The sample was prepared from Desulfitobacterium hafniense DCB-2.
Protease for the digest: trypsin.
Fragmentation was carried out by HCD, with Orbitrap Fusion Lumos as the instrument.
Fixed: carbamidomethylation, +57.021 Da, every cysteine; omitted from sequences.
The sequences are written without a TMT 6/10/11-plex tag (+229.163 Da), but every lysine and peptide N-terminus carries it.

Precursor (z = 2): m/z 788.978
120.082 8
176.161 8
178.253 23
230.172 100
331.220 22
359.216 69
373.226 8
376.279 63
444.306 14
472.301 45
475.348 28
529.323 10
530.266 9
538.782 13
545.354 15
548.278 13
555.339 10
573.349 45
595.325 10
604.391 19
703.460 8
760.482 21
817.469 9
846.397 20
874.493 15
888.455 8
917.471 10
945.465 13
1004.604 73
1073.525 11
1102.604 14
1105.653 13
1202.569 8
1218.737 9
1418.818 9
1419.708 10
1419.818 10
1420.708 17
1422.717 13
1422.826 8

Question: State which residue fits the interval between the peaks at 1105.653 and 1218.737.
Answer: The spacing of 113.084 matches leucine or isoleucine (L/I), whose residue mass is 113.084.

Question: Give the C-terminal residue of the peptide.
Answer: That is lysine (K).

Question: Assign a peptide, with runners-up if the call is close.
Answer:
1. ELTPFGVEVK: 0.99

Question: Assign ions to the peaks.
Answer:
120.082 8 immonium F
176.161 8 unknown
178.253 23 unknown
230.172 100 tag ion
331.220 22 a1+
359.216 69 b1+
373.226 8 unknown
376.279 63 y1+
444.306 14 a2+
472.301 45 b2+
475.348 28 y2+
529.323 10 unknown
530.266 9 internal PFGVE
538.782 13 unknown
545.354 15 a3+
548.278 13 unknown
555.339 10 b3-H2O+
573.349 45 b3+
595.325 10 unknown
604.391 19 y3+
703.460 8 y4+
760.482 21 y5+
817.469 9 b5+
846.397 20 unknown
874.493 15 b6+
888.455 8 unknown
917.471 10 unknown
945.465 13 unknown
1004.604 73 y7+
1073.525 11 unknown
1102.604 14 b8+
1105.653 13 y8+
1202.569 8 unknown
1218.737 9 y9+
1418.818 9 unknown
1419.708 10 unknown
1419.818 10 unknown
1420.708 17 unknown
1422.717 13 unknown
1422.826 8 unknown

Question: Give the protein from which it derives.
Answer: Putative phage regulatory protein (Dhaf_4545, B8FWP8), residues 5 to 14.